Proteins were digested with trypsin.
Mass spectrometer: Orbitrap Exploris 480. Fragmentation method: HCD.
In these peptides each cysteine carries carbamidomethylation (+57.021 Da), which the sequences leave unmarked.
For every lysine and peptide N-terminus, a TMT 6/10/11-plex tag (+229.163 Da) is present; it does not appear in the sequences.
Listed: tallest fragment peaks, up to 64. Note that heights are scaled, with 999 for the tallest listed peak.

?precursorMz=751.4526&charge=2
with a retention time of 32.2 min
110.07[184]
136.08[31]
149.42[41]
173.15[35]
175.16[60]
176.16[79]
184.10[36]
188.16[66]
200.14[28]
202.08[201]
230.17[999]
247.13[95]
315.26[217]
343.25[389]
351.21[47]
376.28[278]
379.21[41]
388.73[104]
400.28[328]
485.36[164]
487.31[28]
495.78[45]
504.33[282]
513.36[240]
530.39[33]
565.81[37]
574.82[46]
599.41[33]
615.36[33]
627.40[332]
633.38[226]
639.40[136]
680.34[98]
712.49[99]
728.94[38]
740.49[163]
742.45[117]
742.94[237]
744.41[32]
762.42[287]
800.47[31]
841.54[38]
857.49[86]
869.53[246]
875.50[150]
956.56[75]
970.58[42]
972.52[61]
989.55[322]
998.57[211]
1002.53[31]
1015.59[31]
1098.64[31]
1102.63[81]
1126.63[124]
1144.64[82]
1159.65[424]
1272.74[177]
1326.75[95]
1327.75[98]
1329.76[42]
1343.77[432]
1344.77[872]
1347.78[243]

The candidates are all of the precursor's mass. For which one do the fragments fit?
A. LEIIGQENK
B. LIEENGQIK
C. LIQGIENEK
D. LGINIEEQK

It is D, LGINIEEQK.

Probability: 99%
Interpreted peaks: 376.28 (y1 +K), 504.33 (y2 +Q), 633.38 (y3 +E), 762.42 (y4 +E), 875.50 (y5 +I), 989.55 (y6 +N), 1102.63 (y7 +I), 1159.65 (y8 +G), 343.25 (b1 +L), 400.28 (b2 +G), 513.36 (b3 +I), 627.40 (b4 +N), 740.49 (b5 +I), 869.53 (b6 +E), 998.57 (b7 +E), 1126.63 (b8 +Q), 487.31 (y2-NH3), 615.36 (y3-H2O), 744.41 (y4-H2O), 857.49 (y5-H2O), 972.52 (y6-NH3), 315.26 (a1), 485.36 (a3), 599.41 (a4), 712.49 (a5), 841.54 (a6), 970.58 (a7), 1098.64 (a8), 742.45 (precursor-H2O++), 742.94 (precursor-NH3++), 230.17 (cleaved tag)